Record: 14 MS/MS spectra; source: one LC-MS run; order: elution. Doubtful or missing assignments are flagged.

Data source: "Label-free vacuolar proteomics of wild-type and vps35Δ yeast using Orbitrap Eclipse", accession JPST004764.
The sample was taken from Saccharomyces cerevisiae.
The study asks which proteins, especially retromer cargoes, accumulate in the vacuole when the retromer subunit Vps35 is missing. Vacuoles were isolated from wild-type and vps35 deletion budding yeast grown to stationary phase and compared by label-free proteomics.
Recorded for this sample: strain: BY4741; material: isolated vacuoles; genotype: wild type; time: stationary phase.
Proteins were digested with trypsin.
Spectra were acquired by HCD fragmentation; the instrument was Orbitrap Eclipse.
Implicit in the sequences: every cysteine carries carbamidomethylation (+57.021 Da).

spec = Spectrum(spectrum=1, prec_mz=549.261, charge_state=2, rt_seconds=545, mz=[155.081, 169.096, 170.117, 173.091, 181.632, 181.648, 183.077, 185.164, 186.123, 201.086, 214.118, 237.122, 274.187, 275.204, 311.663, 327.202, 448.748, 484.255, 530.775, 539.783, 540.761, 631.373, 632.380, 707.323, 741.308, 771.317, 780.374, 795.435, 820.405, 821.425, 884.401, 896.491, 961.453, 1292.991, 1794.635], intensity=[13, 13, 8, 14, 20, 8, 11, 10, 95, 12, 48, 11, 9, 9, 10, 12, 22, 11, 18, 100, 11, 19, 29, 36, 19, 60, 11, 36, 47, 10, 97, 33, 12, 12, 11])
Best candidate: NVISESSSM(ox)K
Confidence: tentative, 60%
Close rivals: another sequence or form (tentative, 40%)
Interpreted peaks: 771.317 -> y7 | 884.401 -> y8 | 214.118 -> b2 | 327.202 -> b3 | 707.323 -> y7-CH4SO | 820.405 -> y8-CH4SO | 186.123 -> a2

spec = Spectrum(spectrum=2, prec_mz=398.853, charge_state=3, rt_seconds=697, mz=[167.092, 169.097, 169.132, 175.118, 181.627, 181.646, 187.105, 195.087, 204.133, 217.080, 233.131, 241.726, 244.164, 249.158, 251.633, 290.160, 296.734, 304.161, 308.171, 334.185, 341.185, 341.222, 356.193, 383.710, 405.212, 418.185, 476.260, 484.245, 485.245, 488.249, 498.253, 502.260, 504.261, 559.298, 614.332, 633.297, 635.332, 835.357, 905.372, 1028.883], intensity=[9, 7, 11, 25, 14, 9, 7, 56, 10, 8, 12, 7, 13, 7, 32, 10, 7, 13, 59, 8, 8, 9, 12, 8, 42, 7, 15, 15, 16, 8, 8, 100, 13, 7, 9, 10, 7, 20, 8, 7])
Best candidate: M(ox)LVSDEYHGK
Confidence: fairly confident, 90%
Close rivals: none in contention
Modifications: oxidation on M1
Chemical formula: C51H79N13O18S
Calculated monoisotopic mass: 1193.5387 Da
Share of listed intensity explained: 13%
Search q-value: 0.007
Interpreted peaks: 204.133 -> y2 | 504.261 -> y4 | 633.297 -> y5 | 835.357 -> y7 | 418.185 -> y7++ | 187.105 -> y2-NH3 | 498.253 -> b5-CH4SO | 233.131 -> a2

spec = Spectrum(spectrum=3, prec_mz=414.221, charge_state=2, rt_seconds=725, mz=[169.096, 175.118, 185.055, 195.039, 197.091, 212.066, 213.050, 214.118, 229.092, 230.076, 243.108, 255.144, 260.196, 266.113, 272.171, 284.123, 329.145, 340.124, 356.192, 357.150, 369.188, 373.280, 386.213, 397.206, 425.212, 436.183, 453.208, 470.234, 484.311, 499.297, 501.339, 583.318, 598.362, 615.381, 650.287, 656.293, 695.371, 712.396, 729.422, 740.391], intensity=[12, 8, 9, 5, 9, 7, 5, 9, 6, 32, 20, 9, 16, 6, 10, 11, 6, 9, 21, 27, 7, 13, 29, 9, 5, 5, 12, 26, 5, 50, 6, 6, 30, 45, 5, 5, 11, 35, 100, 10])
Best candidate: DNVINPR
Confidence: confident, 99%
Close rivals: none in contention
Modifications: none
Chemical formula: C34H58N12O12
Calculated monoisotopic mass: 826.4297 Da
Share of listed intensity explained: 30%
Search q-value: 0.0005
Interpreted peaks: 175.118 -> y1 | 272.171 -> y2 | 386.213 -> y3 | 499.297 -> y4 | 598.362 -> y5 | 230.076 -> b2 | 329.145 -> b3 | 255.144 -> y2-NH3 | 369.188 -> y3-NH3 | 212.066 -> b2-H2O | 213.050 -> b2-NH3
Further peaks fit a co-eluting peptide: VNNQLIK/2 at m/z 414.75, with 214.118 -> b2 | 260.196 -> y2 | 373.280 -> y3 | 501.339 -> y4 | 615.381 -> y5 | 729.422 -> y6

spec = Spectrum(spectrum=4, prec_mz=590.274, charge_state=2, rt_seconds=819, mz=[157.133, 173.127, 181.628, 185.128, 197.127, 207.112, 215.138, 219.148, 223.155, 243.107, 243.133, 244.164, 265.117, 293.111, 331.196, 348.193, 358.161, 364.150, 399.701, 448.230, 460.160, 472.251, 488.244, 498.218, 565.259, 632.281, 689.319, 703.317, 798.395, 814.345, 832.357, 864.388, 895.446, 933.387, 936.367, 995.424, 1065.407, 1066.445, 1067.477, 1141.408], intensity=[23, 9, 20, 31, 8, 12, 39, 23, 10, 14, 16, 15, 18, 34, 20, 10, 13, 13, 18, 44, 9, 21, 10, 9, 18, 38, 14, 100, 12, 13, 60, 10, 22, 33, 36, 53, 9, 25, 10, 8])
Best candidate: LAYEACGGNPK
Confidence: confident, 99%
Close rivals: none in contention
Modifications: only the fixed ones
Chemical formula: C50H78N14O17S
Calculated monoisotopic mass: 1178.5390 Da
Share of listed intensity explained: 51%
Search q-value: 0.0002
Interpreted peaks: 244.164 -> y2 | 472.251 -> y5 | 632.281 -> y6 | 703.317 -> y7 | 832.357 -> y8 | 995.424 -> y9 | 498.218 -> y9++ | 1066.445 -> y10 | 185.128 -> b2 | 348.193 -> b3 | 814.345 -> y8-H2O | 157.133 -> a2 | 265.117 -> internal YE-CO | 293.111 -> internal YE | 364.150 -> internal AYE

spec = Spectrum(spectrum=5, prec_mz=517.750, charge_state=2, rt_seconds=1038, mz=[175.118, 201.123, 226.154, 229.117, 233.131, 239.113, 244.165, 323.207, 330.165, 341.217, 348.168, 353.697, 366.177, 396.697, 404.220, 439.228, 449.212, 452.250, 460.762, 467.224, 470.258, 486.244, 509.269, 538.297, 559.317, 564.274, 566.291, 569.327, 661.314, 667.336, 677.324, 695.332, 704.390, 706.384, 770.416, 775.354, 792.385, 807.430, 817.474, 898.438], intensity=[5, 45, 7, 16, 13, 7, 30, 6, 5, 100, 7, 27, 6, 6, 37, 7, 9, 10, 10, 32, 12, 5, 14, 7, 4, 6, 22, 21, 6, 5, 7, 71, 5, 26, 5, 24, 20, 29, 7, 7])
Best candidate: NEM(ox)LQIDR
Confidence: tentative, 60%
Close rivals: another sequence or form (tentative, 40%)
Interpreted peaks: 175.118 -> y1
Further peaks fit a co-eluting peptide: DLTHVEPPK/2 at m/z 518.28, with 229.117 -> b2 | 244.165 -> y2 | 330.165 -> b3 | 341.217 -> y3 | 467.224 -> b4 | 470.258 -> y4 | 566.291 -> b5 | 569.327 -> y5 | 695.332 -> b6 | 706.384 -> y6 | 792.385 -> b7 | 807.430 -> y7

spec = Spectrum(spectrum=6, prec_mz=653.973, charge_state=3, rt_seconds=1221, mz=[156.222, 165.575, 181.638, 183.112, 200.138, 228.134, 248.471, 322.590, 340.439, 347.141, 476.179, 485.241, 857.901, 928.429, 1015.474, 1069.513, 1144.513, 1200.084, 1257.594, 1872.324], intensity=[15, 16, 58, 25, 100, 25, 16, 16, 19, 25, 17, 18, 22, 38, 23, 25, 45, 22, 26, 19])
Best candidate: NIEM(ox)AQLESNDTINHSK
Confidence: fairly confident, 90%
Close rivals: none in contention
Modifications: oxidation on M4
Chemical formula: C79H130N24O32S
Calculated monoisotopic mass: 1958.9004 Da
Share of listed intensity explained: 51%
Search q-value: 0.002
Interpreted peaks: 485.241 -> y4 | 928.429 -> y8 | 1015.474 -> y9 | 1144.513 -> y10 | 1257.594 -> y11 | 228.134 -> b2 | 200.138 -> a2 | 476.179 -> internal EM(ox)AQ

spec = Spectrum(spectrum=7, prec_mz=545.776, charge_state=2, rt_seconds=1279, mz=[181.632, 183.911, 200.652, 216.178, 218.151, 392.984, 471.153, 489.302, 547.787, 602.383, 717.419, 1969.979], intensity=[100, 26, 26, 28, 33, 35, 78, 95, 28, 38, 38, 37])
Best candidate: EPM(ox)DLGTIAK
Confidence: fairly confident, 90%
Close rivals: none in contention
Modifications: oxidation on M3
Chemical formula: C46H79N11O17S
Calculated monoisotopic mass: 1089.5376 Da
Share of listed intensity explained: 50%
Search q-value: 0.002
Interpreted peaks: 218.151 -> y2 | 489.302 -> y5 | 602.383 -> y6 | 717.419 -> y7 | 471.153 -> b4-H2O

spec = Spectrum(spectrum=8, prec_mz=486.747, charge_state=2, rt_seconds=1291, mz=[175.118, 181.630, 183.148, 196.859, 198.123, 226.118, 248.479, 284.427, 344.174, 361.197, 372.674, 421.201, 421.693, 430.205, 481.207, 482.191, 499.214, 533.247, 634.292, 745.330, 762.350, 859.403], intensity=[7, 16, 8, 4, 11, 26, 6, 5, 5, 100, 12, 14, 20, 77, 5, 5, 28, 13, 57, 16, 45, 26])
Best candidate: IPQTGDWR
Confidence: confident, 99%
Close rivals: none in contention
Modifications: none
Chemical formula: C43H65N13O13
Calculated monoisotopic mass: 971.4825 Da
Share of listed intensity explained: 92%
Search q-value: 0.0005
Interpreted peaks: 175.118 -> y1 | 361.197 -> y2 | 533.247 -> y4 | 634.292 -> y5 | 762.350 -> y6 | 859.403 -> y7 | 430.205 -> y7++ | 344.174 -> y2-NH3 | 745.330 -> y6-NH3 | 372.674 -> y6-H2O++ | 421.201 -> y7-H2O++ | 421.693 -> y7-NH3++ | 183.148 -> a2 | 198.123 -> internal PQ-CO | 226.118 -> internal PQ | 499.214 -> internal PQTGD

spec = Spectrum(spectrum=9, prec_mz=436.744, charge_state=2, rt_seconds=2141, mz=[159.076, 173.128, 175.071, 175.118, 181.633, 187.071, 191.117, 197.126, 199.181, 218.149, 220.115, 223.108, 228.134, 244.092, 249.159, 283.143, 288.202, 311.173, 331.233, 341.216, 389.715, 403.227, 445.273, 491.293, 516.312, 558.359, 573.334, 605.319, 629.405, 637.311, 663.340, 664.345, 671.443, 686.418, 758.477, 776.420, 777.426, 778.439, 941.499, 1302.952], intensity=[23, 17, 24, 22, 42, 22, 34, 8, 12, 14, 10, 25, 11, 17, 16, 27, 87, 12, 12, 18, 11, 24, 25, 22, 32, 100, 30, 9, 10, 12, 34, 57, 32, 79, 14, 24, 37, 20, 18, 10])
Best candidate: GEGLLDLR
Confidence: confident, 99%
Close rivals: none in contention
Modifications: none
Chemical formula: C37H65N11O13
Calculated monoisotopic mass: 871.4763 Da
Share of listed intensity explained: 29%
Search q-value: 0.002
Interpreted peaks: 175.118 -> y1 | 288.202 -> y2 | 403.227 -> y3 | 516.312 -> y4 | 686.418 -> y6 | 187.071 -> b2 | 244.092 -> b3 | 159.076 -> a2

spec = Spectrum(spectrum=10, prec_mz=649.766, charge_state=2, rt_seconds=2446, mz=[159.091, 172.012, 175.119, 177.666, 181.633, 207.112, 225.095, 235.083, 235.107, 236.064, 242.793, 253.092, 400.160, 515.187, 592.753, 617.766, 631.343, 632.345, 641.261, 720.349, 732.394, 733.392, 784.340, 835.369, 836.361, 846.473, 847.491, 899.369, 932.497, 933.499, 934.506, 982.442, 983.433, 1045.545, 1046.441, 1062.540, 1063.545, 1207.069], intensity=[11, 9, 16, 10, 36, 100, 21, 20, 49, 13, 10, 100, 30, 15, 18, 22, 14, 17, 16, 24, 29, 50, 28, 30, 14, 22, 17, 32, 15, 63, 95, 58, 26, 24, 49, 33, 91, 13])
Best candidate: DHFDWFM(ox)ER
Confidence: confident, 99%
Close rivals: none in contention
Modifications: oxidation on M7
Chemical formula: C59H75N15O17S
Calculated monoisotopic mass: 1297.5186 Da
Share of listed intensity explained: 37%
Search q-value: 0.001
Interpreted peaks: 175.119 -> y1 | 784.340 -> y5 | 899.369 -> y6 | 1046.441 -> y7 | 253.092 -> b2 | 400.160 -> b3 | 515.187 -> b4 | 720.349 -> y5-CH4SO | 835.369 -> y6-CH4SO | 982.442 -> y7-CH4SO | 235.083 -> b2-H2O | 225.095 -> a2 | 617.766 -> p-CH4SO++ | 159.091 -> Imm-W

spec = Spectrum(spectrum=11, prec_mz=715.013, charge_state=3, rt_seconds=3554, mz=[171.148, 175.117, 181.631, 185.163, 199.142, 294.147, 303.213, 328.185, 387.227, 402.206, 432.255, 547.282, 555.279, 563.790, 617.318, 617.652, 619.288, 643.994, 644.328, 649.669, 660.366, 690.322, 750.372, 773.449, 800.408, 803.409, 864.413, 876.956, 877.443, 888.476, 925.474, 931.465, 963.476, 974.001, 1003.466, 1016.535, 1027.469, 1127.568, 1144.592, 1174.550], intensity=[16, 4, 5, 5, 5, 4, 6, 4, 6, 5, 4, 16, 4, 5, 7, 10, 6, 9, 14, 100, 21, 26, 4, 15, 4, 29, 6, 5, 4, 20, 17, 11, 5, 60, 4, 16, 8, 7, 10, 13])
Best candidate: IVDLFNGDEIYNDEVIM(ox)K
Confidence: fairly confident, 90%
Close rivals: none in contention
Modifications: oxidation on M17
Chemical formula: C95H147N21O33S
Calculated monoisotopic mass: 2142.0191 Da
Share of listed intensity explained: 8%
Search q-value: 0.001
Interpreted peaks: 294.147 -> y2 | 750.372 -> y6 | 864.413 -> y7 | 1027.469 -> y8 | 328.185 -> b3 | 1003.466 -> b9 | 800.408 -> y7-CH4SO | 963.476 -> y8-CH4SO | 185.163 -> a2

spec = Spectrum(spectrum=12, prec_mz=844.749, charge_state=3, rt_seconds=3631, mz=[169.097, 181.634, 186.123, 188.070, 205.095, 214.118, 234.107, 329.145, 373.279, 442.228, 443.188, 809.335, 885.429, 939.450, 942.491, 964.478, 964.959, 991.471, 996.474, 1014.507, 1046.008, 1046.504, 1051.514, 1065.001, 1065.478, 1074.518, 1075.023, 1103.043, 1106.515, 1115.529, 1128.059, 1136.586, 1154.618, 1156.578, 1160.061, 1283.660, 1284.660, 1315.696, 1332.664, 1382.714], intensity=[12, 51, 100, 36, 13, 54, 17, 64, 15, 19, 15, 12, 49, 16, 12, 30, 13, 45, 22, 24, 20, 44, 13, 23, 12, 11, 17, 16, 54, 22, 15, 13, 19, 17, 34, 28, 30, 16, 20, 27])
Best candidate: NVDIVDSM(ox)M(ox)LVESWHEELLLK
Confidence: fairly confident, 90%
Close rivals: none in contention
Modifications: oxidation on M8 and oxidation on M9
Chemical formula: C111H178N26O37S2
Calculated monoisotopic mass: 2531.2288 Da
Share of listed intensity explained: 46%
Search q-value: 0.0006
Interpreted peaks: 373.279 -> y3 | 1154.618 -> y9 | 1283.660 -> y10 | 996.474 -> y16++ | 1046.008 -> y17++ | 1160.061 -> y19++ | 214.118 -> b2 | 329.145 -> b3 | 442.228 -> b4 | 964.478 -> y16-CH4SO++ | 1128.059 -> y19-CH4SO++ | 186.123 -> a2 | 1046.504 -> y17++ 13C | 1284.660 -> y10 13C

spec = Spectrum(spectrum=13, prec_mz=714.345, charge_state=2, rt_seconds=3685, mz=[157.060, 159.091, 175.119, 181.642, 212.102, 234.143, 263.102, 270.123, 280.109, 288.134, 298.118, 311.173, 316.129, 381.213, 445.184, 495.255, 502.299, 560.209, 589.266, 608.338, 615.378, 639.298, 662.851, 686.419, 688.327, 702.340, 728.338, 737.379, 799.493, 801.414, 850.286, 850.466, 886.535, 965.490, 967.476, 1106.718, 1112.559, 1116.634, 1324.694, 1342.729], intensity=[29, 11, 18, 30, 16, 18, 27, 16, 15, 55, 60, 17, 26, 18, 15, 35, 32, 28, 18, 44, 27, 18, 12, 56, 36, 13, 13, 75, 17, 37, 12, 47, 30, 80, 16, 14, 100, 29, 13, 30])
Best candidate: EWFDIELNFSK
Confidence: confident, 99%
Close rivals: none in contention
Modifications: none
Chemical formula: C68H94N14O20
Calculated monoisotopic mass: 1426.6769 Da
Share of listed intensity explained: 53%
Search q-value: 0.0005
Interpreted peaks: 234.143 -> y2 | 381.213 -> y3 | 495.255 -> y4 | 608.338 -> y5 | 737.379 -> y6 | 850.466 -> y7 | 965.490 -> y8 | 1112.559 -> y9 | 316.129 -> b2 | 298.118 -> b2-H2O | 445.184 -> b3-H2O | 560.209 -> b4-H2O | 288.134 -> a2 | 263.102 -> internal FD | 159.091 -> Imm-W

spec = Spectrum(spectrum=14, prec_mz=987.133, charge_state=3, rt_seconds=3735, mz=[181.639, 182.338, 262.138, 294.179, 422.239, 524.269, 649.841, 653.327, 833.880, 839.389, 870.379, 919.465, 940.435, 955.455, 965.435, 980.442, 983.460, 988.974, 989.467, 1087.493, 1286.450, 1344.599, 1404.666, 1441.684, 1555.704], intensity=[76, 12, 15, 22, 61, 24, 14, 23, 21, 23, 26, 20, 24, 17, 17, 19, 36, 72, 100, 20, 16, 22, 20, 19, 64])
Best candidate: LM(ox)SLFM(ox)DIPPVQPNEQFTWEYVDK
Confidence: fairly confident, 90%
Close rivals: none in contention
Modifications: oxidation on M2 and oxidation on M6
Chemical formula: C136H199N29O41S2
Calculated monoisotopic mass: 2958.3820 Da
Share of listed intensity explained: 80%
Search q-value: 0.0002
Interpreted peaks: 262.138 -> y2 | 524.269 -> y4 | 653.327 -> y5 | 839.389 -> y6 | 940.435 -> y7 | 1087.493 -> y8 | 1344.599 -> y10 | 1555.704 -> y12 | 988.974 -> y16++ | 870.379 -> b7 | 983.460 -> b8 | 1404.666 -> b12 | 833.880 -> y13-NH3++ | 980.442 -> y16-NH3++ | 965.435 -> b8-H2O | 955.455 -> a8 | 294.179 -> internal PPV | 422.239 -> internal PPVQ | 989.467 -> y16++ 13C